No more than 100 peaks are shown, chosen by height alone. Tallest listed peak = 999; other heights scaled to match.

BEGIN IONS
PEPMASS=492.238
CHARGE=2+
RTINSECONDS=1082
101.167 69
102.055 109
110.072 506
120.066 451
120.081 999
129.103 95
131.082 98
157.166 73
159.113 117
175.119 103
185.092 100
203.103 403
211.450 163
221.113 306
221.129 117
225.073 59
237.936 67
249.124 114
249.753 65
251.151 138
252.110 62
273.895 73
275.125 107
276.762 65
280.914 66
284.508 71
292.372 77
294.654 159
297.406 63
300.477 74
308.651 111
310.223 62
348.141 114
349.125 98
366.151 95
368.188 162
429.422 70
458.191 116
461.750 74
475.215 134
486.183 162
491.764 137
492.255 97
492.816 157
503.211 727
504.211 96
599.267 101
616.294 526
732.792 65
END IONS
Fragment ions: 120.066 -> y1 +T; 221.113 -> y2 +T; 366.151 -> b3 +NNH; 503.211 -> b4 +H; 252.110 -> b4++; 616.294 -> b5 +L; 308.651 -> b5++; 102.055 -> y1-H2O; 203.103 -> y2-H2O; 348.141 -> b3-H2O; 349.125 -> b3-NH3; 486.183 -> b4-NH3; 599.267 -> b5-NH3; 475.215 -> a4; 221.129 -> int FT-CO; 249.124 -> int FT; 251.151 -> int HL; 275.125 -> int HH; 110.072 -> imm(H); 120.081 -> imm(F); 504.211 -> b4 isotope
Putative peptide: NNHHLFTT, 98%
Mods: none
Calculated monoisotopic mass: 982.4621 Da
Matched intensity: 68%
Backbone bonds with an ion: 5 of 7
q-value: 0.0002
Source protein: Tight junction protein 1 (TJP1, Q07157)
Residues: 764-771
Order not fixed by the main ion series: N1-H3

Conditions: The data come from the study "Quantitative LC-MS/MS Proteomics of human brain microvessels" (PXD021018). The sample was obtained from Homo sapiens. Conditions of this sample: material: brain microvessels; extract: tryptic peptides (FASP). Proteolysis: trypsin. Acquisition: HCD on Q Exactive HF.